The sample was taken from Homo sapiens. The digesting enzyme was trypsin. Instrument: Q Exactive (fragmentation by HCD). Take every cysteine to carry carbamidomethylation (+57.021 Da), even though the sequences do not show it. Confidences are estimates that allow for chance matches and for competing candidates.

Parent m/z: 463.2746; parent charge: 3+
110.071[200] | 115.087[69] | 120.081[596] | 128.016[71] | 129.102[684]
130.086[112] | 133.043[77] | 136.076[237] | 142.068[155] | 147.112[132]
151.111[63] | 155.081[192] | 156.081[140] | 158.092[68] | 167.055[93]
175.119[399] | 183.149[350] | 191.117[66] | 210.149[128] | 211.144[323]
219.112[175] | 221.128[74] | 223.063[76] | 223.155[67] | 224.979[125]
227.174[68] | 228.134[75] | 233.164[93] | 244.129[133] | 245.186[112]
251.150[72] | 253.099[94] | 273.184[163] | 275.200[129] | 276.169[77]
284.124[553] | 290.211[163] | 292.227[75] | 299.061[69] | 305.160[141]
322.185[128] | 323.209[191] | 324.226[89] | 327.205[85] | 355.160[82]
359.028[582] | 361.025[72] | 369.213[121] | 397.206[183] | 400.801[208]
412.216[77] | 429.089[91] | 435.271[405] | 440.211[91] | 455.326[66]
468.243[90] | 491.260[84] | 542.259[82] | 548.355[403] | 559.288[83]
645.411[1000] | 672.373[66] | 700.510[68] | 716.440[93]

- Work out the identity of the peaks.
  645.411 = y5 | 120.081 = immonium F | 284.124 = int. PGE | 435.271 = y3 | 548.355 = y4 | 175.119 = y1 | 323.209 = y5++ | 397.206 = int. PGEI | 305.160 = y2-NH3 | 322.185 = y2 | 716.440 = y6 | 468.243 = int. PGEIA | 324.226 = int. PLL | 559.288 = b5 | 542.259 = b5-NH3 | 276.169 = b2 | 412.216 = b8-NH3++ | 158.092 = y1-NH3 | 672.373 = b6

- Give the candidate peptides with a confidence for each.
  #1 FKPGEIAPLLFR (high)

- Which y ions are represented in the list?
  y1, y2, y3, y4, y5 and y6.

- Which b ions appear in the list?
  b2, b5 and b6.

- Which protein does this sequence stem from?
  Osteoclast-associated immunoglobulin-like receptor (OSCAR, Q8IYS5), residues 65 to 76.